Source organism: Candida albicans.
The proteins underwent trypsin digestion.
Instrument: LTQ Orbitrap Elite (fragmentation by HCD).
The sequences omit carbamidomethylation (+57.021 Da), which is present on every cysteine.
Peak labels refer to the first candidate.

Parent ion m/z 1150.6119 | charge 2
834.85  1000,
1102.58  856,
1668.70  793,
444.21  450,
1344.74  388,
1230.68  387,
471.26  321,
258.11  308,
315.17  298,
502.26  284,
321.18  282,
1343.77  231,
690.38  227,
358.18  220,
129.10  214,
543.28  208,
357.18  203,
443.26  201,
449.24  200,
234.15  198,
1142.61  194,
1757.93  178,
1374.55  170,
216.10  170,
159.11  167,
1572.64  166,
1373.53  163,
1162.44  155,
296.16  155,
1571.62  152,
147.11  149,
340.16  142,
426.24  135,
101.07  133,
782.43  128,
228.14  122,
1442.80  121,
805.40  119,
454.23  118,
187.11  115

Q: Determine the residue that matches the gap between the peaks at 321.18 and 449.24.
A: The spacing of 128.06 matches glutamine (Q), whose residue mass is 128.06.

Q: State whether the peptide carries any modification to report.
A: No, none to report.

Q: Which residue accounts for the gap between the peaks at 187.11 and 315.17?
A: Gap of 128.06 observed, consistent with residue mass 128.06 for glutamine (Q).

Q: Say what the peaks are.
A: 147.11 y(1) +K | 234.15 y(2) +S | 321.18 y(3) +S | 449.24 y(4) +Q | 690.38 y(6) +QI | 805.40 y(7) +D | 1102.58 y(10) +PSI | 1230.68 y(11) +K | 1343.77 y(12) +I | 187.11 b(2) +SV | 315.17 b(3) +Q | 444.21 b(4) +E | 543.28 b(5) +V | 129.10 y(1)-18 | 159.11 a(2) | 216.10 int QS | 228.14 int VQ | 258.11 int QE | 357.18 int VQE | 101.07 Q immonium

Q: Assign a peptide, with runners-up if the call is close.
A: SVQEVNNSVIKPSIDQIQSSK [0.99]

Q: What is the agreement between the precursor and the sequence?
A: A theoretical m/z of 1150.6083 puts the error at +3.2 ppm.

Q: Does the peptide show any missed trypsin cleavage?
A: Missed sites: 0.

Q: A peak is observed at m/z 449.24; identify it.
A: It is y(4) at m/z 449.24: the last 4 residues (QSSK), charge 1+.

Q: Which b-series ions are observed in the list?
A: b2, b3, b4 and b5.